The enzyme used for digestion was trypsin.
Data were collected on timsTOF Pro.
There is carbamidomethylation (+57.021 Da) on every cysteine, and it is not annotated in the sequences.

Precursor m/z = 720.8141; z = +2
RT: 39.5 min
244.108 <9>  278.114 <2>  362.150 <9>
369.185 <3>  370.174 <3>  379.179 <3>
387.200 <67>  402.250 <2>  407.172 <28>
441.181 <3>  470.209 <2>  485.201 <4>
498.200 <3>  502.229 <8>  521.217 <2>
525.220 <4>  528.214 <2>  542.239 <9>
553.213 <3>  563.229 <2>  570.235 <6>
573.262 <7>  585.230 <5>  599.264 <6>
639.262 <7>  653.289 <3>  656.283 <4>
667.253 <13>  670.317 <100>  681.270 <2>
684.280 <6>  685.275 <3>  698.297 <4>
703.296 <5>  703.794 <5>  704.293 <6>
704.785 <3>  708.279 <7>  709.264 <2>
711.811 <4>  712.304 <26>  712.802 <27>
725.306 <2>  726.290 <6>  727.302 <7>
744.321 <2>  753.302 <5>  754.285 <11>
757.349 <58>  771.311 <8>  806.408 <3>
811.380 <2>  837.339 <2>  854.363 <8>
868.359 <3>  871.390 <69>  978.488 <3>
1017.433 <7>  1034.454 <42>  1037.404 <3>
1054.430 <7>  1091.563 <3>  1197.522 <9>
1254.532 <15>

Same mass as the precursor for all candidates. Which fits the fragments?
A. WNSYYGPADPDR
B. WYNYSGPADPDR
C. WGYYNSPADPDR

Final answer: C, WGYYNSPADPDR. Number of matched b and y ions: 8 for A, 8 for B and 18 for C.

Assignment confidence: 99%
Identified fragments: 244.108 [b2] | 278.114 [int. YN] | 369.185 [y3-H2O] | 370.174 [y3-NH3] | 379.179 [y7(2+)] | 387.200 [y3] | 407.172 [b3] | 441.181 [int. YYN] | 485.201 [y4-NH3] | 498.200 [int. GYYN] | 502.229 [y4] | 542.239 [a4] | 570.235 [b4] | 573.262 [y5] | 599.264 [y10(2+)] | 653.289 [y6-NH3] | 656.283 [a5] | 667.253 [b5-NH3] | 670.317 [y6] | 684.280 [b5] | 711.811 [p-H2O(2+)] | 712.304 [p-NH3(2+)] | 712.802 [p-NH3(2+) 13C] | 753.302 [b6-H2O] | 754.285 [b6-NH3] | 757.349 [y7] | 771.311 [b6] | 854.363 [y8-NH3] | 868.359 [b7] | 871.390 [y8] | 1017.433 [y9-NH3] | 1034.454 [y9] | 1037.404 [b9-NH3] | 1054.430 [b9] | 1197.522 [y10] | 1254.532 [y11]